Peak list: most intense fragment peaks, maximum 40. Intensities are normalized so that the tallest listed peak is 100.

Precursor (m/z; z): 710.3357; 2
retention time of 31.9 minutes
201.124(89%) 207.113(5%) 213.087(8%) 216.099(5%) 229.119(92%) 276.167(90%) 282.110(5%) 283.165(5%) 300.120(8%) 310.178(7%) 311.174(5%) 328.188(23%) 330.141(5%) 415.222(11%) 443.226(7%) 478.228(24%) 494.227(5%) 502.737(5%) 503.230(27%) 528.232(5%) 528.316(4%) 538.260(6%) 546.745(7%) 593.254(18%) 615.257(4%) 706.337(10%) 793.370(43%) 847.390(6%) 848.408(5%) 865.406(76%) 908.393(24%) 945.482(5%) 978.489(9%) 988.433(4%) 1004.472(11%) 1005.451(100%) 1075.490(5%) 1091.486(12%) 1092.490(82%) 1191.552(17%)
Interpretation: DLVSPN[Deamidated]SLDSDTR [very high, 99%]
PTMs: deamidation on N6
Chemical formula: C57H94N16O26
Precursor mass error: +3.0 ppm
Bond coverage: 9 of 12
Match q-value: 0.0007
Residues the ladder does not order: D1-L2, S10-D11, T12-R13
Fragment annotation: a2 (201.124), int PN[Deamidated] (213.087), b2 (229.119), y2 (276.167), int SPN[Deamidated]-H2O (282.110), int SPN[Deamidated] (300.120), b3-H2O (310.178), b3 (328.188), b4 (415.222), y4 (478.228), y9-H2O(2+) (494.227), y9(2+) (503.230), int PN[Deamidated]SLD (528.232), y10(2+) (546.745), y5 (593.254), y6 (706.337), y7 (793.370), y8 (908.393), y9-NH3 (988.433), y9 (1005.451), y10 (1092.490), y11 (1191.552)

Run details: The biological source of the sample is Galleria mellonella. Proteolytic enzyme: trypsin. Tandem mass spectra were obtained on Q Exactive HF.